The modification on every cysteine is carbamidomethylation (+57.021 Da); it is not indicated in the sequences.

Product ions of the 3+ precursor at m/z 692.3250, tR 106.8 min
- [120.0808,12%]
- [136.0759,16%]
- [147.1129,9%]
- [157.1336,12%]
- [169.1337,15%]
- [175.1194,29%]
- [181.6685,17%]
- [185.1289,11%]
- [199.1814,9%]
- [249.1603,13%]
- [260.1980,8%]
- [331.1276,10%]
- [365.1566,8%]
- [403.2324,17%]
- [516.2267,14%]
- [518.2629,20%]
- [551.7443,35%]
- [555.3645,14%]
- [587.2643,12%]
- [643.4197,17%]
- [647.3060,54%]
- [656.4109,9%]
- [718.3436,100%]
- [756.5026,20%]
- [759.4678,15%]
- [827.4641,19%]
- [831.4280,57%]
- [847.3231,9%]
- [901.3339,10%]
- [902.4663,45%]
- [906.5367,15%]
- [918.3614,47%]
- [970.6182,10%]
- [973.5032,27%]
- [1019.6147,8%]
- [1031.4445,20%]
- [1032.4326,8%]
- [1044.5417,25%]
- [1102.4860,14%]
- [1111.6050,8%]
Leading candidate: LMDENEDAIAAALAEDLDR
Estimated probability: 99%
Calculated monoisotopic mass: 2073.9525 Da
Matched intensity: 61%
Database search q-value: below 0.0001
From protein: Aldehyde dehydrogenase (Rv0147, P96824)
Position in protein: 80-98
Organism: Mycobacterium tuberculosis
Observed mass: 2073.953 Da
Residues whose order the peaks leave open: L1-D7, L17-D18
Assigned peaks: [(157.1336, "int AI-28"), (175.1194, "y1"), (185.1289, "int AI"), (403.2324, "y3"), (518.2629, "y4"), (647.3060, "y5"), (718.3436, "y6"), (831.4280, "y7"), (847.3231, "b7"), (901.3339, "b8-17"), (902.4663, "y8"), (918.3614, "b8"), (973.5032, "y9"), (1031.4445, "b9"), (1044.5417, "y10"), (1102.4860, "b10")]

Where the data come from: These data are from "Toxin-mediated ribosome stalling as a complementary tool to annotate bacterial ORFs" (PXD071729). Organism of origin: Mycobacterium tuberculosis H37Rv. For digestion, trypsin was used. Note that the instrument was Orbitrap Eclipse.